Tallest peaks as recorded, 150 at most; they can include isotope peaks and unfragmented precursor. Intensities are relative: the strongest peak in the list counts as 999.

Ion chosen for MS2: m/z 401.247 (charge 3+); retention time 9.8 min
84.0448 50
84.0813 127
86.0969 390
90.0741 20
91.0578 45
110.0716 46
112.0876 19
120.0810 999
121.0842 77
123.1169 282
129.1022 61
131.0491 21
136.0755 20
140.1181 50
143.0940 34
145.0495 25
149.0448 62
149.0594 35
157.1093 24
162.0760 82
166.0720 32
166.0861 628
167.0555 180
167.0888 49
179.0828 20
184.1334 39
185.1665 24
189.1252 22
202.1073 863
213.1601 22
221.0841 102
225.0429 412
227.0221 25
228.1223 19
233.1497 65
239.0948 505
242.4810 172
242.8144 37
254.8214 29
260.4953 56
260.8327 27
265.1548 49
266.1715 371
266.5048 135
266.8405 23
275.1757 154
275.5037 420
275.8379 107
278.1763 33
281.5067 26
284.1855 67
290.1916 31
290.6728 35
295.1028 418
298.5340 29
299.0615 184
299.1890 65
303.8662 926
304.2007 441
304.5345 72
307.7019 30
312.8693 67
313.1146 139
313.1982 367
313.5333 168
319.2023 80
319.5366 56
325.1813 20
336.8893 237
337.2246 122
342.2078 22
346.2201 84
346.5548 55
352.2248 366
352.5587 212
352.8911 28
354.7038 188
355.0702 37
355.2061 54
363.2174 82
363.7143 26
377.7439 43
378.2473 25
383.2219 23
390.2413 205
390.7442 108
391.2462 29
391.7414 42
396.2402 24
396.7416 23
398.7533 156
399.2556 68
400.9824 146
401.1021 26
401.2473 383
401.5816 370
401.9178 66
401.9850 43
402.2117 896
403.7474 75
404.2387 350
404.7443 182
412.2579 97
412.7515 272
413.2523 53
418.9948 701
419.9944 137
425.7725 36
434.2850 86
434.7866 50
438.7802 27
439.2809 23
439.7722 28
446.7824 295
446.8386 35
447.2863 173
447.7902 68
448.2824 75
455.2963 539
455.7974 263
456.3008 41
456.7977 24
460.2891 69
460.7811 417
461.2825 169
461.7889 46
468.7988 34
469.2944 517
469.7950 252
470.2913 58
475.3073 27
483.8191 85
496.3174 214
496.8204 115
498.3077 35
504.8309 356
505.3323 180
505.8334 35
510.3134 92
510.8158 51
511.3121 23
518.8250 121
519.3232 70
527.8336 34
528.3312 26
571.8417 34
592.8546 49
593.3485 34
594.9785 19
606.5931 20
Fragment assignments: 166.0861 = y1 | 265.1548 = y2 | 157.1093 = b2^2 | 299.1890 = b4^2 | 363.2174 = b5^2 | 412.7515 = b6^2 | 469.2944 = b7^2 | 518.8250 = b8^2 | 290.6728 = b4-17^2 | 354.7038 = b5-17^2 | 403.7474 = b6-18^2 | 404.2387 = b6-17^2 | 460.2891 = b7-18^2 | 460.7811 = b7-17^2 | 510.3134 = b8-17^2 | 401.2473 = precursor^3 | 84.0448 = Q-17 immonium | 86.0969 = L/I immonium | 112.0876 = R-17 immonium | 120.0810 = F immonium | 121.0842 = F immonium isotope | 167.0888 = y1 isotope | 355.2061 = b5-17^2 isotope | 363.7143 = b5^2 isotope | 401.5816 = precursor^3 isotope | 401.9178 = precursor^3 2nd isotope | 404.7443 = b6-17^2 isotope | 413.2523 = b6^2 isotope | 461.2825 = b7-17^2 isotope | 461.7889 = b7-17^2 2nd isotope | 469.7950 = b7^2 isotope | 470.2913 = b7^2 2nd isotope | 510.8158 = b8-17^2 isotope | 511.3121 = b8-17^2 2nd isotope | 519.3232 = b8^2 isotope
Peptide call: RRQRQVLVF
Assignment confidence: 99%
Close rivals: nothing close
Modified residues: none; Molecular formula: C53H92N20O12; Share of listed intensity explained: 30%; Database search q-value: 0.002; Protein: Protocadherin beta-16 (PCDHB16, Q9NRJ7); Location: 9-17; Taxon: Homo sapiens; Measured neutral mass: 1200.719 Da; Residues the ladder does not order: Q3-R4

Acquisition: Sample source (organism): Homo sapiens. Sample details: material: kidney tumour tissue; clinical group: renal cell carcinoma; extract: HLA class I immunopeptides (W6/32 immunoprecipitation); fraction: 4. Digestion protocol: none (no protease). Acquisition was done on Q Exactive HF.